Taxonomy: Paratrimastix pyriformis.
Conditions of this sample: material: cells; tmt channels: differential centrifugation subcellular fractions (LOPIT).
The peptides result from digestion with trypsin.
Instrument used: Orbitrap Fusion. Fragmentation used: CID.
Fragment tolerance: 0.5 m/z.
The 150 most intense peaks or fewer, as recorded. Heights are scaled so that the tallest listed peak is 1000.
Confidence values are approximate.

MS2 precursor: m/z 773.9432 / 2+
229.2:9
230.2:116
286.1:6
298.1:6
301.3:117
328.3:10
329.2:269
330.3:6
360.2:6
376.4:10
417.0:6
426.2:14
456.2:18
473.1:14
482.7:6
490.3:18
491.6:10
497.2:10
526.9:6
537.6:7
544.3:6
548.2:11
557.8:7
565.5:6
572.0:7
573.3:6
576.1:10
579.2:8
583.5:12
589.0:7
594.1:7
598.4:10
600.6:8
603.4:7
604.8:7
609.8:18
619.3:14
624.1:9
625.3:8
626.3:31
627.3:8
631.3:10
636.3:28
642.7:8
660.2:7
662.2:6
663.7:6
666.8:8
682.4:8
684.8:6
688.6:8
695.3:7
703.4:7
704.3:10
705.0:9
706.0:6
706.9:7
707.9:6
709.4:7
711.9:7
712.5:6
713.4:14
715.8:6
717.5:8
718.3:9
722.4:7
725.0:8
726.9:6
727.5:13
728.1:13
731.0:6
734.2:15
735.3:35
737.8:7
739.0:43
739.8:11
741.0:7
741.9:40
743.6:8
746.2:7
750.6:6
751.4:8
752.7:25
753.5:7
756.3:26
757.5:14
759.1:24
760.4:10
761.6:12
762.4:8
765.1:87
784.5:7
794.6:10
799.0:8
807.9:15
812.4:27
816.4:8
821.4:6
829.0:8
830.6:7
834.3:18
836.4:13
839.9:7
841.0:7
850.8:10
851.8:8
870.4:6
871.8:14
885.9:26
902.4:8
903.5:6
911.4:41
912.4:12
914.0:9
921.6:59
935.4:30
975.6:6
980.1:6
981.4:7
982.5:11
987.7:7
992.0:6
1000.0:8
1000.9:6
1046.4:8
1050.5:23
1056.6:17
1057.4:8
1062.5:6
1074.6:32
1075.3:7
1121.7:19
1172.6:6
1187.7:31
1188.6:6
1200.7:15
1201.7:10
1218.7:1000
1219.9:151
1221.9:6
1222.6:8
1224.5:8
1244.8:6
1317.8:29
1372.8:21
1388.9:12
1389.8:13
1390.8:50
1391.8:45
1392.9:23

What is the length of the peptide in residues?
A total of 12 residues.

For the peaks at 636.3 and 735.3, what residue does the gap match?
The peaks are 99.0 apart, matching valine (V) with residue mass 99.1.

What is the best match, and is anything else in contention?
[+229.1629]-VPAESVVYLGQR (confident, 99%)

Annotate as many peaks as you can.
636.3: y5, 735.3: y6, 921.6: y8, 1050.5: y9, 1218.7: y11, 329.2: b1, 626.3: b4, 812.4: b6, 911.4: b7, 1074.6: b8, 1187.7: b9, 1372.8: b11, 301.3: a1, 765.1: precursor-H2O^2, 627.3: b4 M+1, 912.4: b7 M+1, 1188.6: b9 M+1, 1219.9: y11 M+1

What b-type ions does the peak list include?
b1, b4, b6, b7, b8, b9 and b11.

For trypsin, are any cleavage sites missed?
No missed sites.